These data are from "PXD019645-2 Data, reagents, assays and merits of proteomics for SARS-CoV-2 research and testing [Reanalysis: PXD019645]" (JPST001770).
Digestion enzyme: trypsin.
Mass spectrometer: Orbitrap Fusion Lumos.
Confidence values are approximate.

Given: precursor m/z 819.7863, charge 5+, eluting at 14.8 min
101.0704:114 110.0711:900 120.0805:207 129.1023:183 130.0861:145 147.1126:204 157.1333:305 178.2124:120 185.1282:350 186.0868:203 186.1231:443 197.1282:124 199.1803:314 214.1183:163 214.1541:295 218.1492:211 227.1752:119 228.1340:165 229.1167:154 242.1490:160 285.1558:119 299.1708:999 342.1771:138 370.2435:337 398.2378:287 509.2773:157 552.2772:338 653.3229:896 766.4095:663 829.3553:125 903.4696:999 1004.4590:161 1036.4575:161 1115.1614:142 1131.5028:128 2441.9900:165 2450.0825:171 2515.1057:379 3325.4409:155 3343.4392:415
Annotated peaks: 147.11 -> y1 +K | 218.15 -> y2 +A | 552.28 -> y6 | 653.32 -> y7 +T | 766.41 -> y8 +L | 903.47 -> y9 +H | 1036.46 -> y18^2 | 2515.11 -> y23 | 3343.44 -> y31 | 1115.16 -> y31^3 | 185.13 -> b2 +LA | 299.17 -> b3 +N | 398.24 -> b4 +V | 129.10 -> y1-H2O | 130.09 -> y1-NH3 | 1004.46 -> y18-CH4SO^2 | 3325.44 -> y31-H2O | 509.28 -> b5-NH3 | 157.13 -> a2 | 370.24 -> a4 | 186.09 -> int AN | 186.12 -> int NV-CO | 199.18 -> int LL-CO | 214.12 -> int NV | 214.15 -> int QL-CO | 227.18 -> int LL | 228.13 -> int VQ | 229.12 -> int LD | 242.15 -> int QL | 285.16 -> int ANV | 342.18 -> int NVQ | 101.07 -> Q immonium | 110.07 -> H immonium | 120.08 -> F immonium
Possible sequences: {"LANVQLLDTDGGFVHSDGAISC[+57.0215]HDM[+15.9949]FDFLHLTGGGYAK": "90%"}
Modified residues: carbamidomethylation on C22 and oxidation on M25
Molecular formula: C180H268N48O58S2
Precursor neutral mass: 4093.895 Da